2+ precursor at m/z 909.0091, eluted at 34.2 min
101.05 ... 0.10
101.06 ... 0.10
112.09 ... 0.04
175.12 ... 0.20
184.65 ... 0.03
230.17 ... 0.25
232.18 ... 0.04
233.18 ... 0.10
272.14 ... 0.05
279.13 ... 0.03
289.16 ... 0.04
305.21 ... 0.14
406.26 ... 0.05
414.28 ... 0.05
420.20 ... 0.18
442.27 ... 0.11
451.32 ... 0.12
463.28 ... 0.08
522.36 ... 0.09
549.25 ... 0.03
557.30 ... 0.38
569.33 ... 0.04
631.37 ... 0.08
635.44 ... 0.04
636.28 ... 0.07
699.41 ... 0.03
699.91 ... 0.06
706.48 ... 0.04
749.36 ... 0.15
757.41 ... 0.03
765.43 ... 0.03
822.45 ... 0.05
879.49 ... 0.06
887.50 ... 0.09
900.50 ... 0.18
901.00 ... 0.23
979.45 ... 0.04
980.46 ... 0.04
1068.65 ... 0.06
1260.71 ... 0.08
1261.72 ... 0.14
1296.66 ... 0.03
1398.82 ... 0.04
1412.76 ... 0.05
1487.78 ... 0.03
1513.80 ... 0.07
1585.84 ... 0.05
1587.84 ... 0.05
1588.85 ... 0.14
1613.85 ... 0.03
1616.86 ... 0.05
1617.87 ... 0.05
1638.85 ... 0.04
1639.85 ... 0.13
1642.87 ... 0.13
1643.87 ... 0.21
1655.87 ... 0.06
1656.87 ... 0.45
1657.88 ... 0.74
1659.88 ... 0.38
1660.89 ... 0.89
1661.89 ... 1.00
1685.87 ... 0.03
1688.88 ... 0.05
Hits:
- [+304.2071]-HDPQAEEALAK[+304.2071] (probable, 90%)
PTMs: a TMTpro tag on the N-terminus and a TMTpro tag on K11
Monoisotopic mass: 1815.9976 Da
Share of listed intensity explained: 12%
Backbone bonds with an ion: 6 of 10
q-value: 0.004
Neutral mass: 1816.004 Da
Residues the ladder does not order: P3-E7
Fragment annotation:
m/z 451.32: y1 +K[+304.2071]
m/z 522.36: y2 +A
m/z 635.44: y3 +L
m/z 706.48: y4 +A
m/z 1260.71: y9
m/z 442.27: b1 +[+304.2071]-H
m/z 557.30: b2 +D
m/z 414.28: a1
m/z 305.21: whole tag
Probable second peptide in the scan: [+304.2071]-TK[+304.2071]TEISEMNR/2 at m/z 909.01, with y1 175.12, y2 289.16, y3 420.20, y4 549.25, y5 636.28, y6 749.36, y8 979.45, b4 1068.65

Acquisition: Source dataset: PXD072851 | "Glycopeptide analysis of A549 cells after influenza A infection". Sample details: organism: Homo sapiens; influenza A virus; strain: A549; material: cells; fraction: F13. Protease: trypsin. Spectra were acquired by HCD fragmentation.